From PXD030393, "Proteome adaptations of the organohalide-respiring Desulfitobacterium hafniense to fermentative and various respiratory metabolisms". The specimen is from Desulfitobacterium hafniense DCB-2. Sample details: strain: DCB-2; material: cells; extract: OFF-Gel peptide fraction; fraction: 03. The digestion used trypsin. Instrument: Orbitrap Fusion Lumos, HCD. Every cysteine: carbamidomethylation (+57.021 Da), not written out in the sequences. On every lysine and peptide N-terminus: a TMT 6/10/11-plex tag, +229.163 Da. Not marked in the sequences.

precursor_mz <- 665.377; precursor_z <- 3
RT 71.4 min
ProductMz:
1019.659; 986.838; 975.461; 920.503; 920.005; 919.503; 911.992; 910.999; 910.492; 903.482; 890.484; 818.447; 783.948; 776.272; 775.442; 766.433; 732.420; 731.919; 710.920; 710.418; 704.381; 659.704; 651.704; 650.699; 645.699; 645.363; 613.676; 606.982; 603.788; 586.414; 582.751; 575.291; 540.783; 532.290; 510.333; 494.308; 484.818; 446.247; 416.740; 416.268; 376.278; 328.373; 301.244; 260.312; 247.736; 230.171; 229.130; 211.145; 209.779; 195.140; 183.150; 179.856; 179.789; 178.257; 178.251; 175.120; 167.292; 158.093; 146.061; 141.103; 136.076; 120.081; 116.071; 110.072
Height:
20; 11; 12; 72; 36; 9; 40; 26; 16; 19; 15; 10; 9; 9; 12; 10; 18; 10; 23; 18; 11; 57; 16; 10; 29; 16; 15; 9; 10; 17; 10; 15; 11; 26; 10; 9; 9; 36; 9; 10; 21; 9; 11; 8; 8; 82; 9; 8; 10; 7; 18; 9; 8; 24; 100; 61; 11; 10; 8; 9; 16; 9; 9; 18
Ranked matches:
1) TDEERDKIW[+3.9949]LAR, probability 40%
Annotation:
158.093: y1-NH3+
175.120: y1+
229.130: y2-NH3+
230.171: tag ion
446.247: b2+
510.333: y6++
532.290: y4-NH3+
575.291: b3+
659.704: precursor-NH3+++
710.418: y9++
710.920: y9++ isotope
766.433: y10-NH3++
818.447: b9++
975.461: b6+
1019.659: y6+